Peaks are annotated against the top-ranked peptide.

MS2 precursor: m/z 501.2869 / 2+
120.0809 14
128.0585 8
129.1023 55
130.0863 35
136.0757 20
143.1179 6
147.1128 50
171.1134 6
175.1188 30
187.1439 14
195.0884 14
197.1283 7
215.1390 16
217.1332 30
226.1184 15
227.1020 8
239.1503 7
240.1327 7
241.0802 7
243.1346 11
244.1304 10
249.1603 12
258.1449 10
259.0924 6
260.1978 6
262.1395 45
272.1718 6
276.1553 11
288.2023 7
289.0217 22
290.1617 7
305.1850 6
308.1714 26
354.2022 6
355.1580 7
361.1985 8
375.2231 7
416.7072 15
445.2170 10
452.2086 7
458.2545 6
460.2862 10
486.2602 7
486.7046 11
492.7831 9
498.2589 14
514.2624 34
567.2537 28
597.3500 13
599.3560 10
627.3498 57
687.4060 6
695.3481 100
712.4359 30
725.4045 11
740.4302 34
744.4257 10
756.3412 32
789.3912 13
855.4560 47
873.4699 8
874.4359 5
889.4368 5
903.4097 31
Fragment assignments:
y(1) +K: 147.1128
y(2) +D: 262.1395
y(3) +I: 375.2231
b(4): 514.2624
b(5) +L: 627.3498
b(6) +I: 740.4302
b(7) +D: 855.4560
y(1)-H2O: 129.1023
y(1)-NH3: 130.0863
y(2)-H2O: 244.1304
b(2)-NH3: 239.1503
a(6): 712.4359
Plausible peptides:
1) VREELIDK, moderate, 65%
2) another sequence or form, very low, 35%

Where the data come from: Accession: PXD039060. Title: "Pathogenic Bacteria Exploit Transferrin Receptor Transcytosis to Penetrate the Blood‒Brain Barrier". Species sampled: Homo sapiens. Peptides were produced with trypsin as the protease. How were the spectra acquired? On Q Exactive HF, using HCD.